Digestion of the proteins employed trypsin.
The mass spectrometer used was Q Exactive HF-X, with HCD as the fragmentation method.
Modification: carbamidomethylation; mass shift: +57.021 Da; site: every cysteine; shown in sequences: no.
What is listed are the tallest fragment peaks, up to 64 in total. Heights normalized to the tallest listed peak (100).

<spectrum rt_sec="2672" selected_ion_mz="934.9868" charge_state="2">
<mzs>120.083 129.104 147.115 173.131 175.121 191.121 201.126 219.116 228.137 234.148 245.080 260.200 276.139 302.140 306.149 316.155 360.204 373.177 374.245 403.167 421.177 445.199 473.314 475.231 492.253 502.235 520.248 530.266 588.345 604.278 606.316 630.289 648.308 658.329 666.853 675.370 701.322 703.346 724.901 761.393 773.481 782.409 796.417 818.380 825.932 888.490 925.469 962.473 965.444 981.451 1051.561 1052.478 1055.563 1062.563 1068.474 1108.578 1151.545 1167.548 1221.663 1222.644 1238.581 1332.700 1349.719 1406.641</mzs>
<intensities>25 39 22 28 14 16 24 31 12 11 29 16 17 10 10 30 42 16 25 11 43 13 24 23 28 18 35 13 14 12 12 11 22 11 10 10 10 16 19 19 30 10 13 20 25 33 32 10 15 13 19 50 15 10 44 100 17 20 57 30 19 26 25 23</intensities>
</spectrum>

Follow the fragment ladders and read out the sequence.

A neutral mass of 1867.959 Da follows from the precursor at m/z 934.9868 with charge 2+.

y series read C-terminus first; origin at water plus a proton (19.018):
y1 147.115: +128.097 = K
y2 260.200: +113.085 = L/I
y3 374.245: +114.045 = N
y4 473.314: +99.069 = V
y5 588.345: +115.031 = D
y? 888.490: +300.145 = an unassigned stretch
y? 1051.561: +163.071 = Y
y? 1108.578: +57.017 = G
y? 1221.663: +113.085 = L/I
y? 1349.719: +128.056 = Q
From the final y ion to the full peptide (MH+): 519.25 = an unassigned stretch

b ions read from the N-terminal end; the starting point is a proton (1.007):
b2 219.116: +218.109 = perhaps A + F (order unknown)
b3 306.149: +87.033 = S
b4 421.177: +115.028 = D
b5 520.248: +99.071 = V
b6 648.308: +128.060 = Q
b7 761.393: +113.085 = L/I

Together the steps give <218.109>SDVQLGY<300.145>DVNLK, with each open stretch written as its mass. Each L may be isoleucine.

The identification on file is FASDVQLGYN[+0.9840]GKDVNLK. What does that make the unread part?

218.109 = FA (calculated 218.106)
300.145 = N[+0.9840]GK (calculated 300.143)
Whole peptide: calculated 1867.932 Da, measured 1867.959.

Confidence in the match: strong
Peak assignments: imm(F) = 120.083; y1-H2O = 129.104; y1 = 147.115; a2 = 191.121; b2 = 219.116; internal VQ = 228.137; y2 = 260.200; internal SDV = 302.140; b3 = 306.149; internal ASDV = 373.177; y3 = 374.245; b4-H2O = 403.167; b4 = 421.177; y4 = 473.314; a5 = 492.253; b5-H2O = 502.235; b5 = 520.248; y5 = 588.345; b6 = 648.308; y12-NH3(2+) = 666.853; y12(2+) = 675.370; y13(2+) = 724.901; b7 = 761.393; y14(2+) = 782.409; y15(2+) = 825.932; y8 = 888.490; y9 = 1051.561; y10 = 1108.578; y11 = 1221.663; y12-NH3 = 1332.700; y12 = 1349.719